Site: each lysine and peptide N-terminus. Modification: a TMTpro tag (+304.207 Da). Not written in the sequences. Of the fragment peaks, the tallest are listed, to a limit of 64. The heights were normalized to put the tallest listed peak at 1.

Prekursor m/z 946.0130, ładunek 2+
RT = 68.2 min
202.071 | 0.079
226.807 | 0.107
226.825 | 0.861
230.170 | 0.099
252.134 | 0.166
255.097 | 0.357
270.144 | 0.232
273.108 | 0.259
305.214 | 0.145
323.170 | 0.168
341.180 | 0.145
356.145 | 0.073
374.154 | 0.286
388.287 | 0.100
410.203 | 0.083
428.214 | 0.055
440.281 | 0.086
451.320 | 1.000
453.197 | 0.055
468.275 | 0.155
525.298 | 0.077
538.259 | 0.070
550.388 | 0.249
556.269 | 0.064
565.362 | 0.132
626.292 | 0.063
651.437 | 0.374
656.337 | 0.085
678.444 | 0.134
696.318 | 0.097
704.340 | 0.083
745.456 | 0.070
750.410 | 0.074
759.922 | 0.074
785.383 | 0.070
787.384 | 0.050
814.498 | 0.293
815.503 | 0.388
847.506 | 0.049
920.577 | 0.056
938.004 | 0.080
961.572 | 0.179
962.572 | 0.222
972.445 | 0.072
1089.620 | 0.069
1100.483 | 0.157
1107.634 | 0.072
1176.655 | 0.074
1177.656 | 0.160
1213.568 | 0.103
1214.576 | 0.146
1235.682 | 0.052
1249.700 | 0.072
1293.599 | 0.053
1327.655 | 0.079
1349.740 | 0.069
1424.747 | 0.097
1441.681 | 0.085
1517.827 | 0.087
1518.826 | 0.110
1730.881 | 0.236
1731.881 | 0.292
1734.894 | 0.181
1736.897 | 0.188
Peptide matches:
* YGMEGEEILNK | secure
Molecular formula: C71[13C]14H137N15[15N]4O26S | Theoretical neutral mass: 1890.0054 Da | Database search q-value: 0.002 | Measured neutral mass: 1890.011 Da
Peak identities: y1 (451.32); b7 (1100.48); b1 (468.28); b8 isotope (1214.58); intact tag (305.21); y3 (678.44); y2 (565.36); b8 (1213.57); a1 (440.28); b3 (656.34); b2 (525.30); b4 (785.38); y7-NH3 (1089.62); y5 (920.58); y8 (1235.68)

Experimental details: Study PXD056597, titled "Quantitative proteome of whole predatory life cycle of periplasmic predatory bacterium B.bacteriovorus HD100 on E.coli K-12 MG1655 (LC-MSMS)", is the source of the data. The sample originates from Bdellovibrio bacteriovorus HD100. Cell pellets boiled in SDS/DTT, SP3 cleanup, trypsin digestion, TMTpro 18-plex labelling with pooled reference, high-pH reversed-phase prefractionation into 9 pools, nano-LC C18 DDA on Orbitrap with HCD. Experimental condition: strain: HD100 and K-12 MG1655; material: cell pellet; genotype: wild type; medium: Ca/HEPES buffer. The proteins were cleaved with trypsin. Data were collected on Orbitrap Fusion Lumos.